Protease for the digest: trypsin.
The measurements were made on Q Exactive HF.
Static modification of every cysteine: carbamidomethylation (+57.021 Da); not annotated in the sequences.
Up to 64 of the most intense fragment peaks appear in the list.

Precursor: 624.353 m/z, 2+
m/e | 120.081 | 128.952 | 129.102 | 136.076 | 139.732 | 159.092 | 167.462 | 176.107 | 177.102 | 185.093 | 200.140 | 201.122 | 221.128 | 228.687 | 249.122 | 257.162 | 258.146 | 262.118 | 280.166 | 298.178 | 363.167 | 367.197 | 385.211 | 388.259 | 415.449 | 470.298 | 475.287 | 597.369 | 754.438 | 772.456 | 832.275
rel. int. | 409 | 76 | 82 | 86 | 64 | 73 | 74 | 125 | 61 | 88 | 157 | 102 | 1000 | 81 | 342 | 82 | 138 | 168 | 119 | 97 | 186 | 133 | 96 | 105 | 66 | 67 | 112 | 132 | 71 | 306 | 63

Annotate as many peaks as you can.
388.259 = y3, 475.287 = y4, 772.456 = y7, 249.122 = b2, 363.167 = b3, 129.102 = y1-H2O, 257.162 = y2-H2O, 258.146 = y2-NH3, 754.438 = y7-H2O, 221.128 = a2, 185.093 = internal PS, 201.122 = internal SL, 262.118 = internal FN, 280.166 = internal LPS-H2O, 298.178 = internal LPS, 385.211 = internal PSLS, 120.081 = imm. F

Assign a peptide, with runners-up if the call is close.
TFNLPSLSLQK
Match confidence: 0.99

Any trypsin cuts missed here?
Missed sites: 0.

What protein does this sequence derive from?
Uncharacterized protein (PROFUN_02318, A0A2P6NYK9, Planoprotostelium fungivorum), residues 48 to 58.

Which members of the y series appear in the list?
y3, y4 and y7.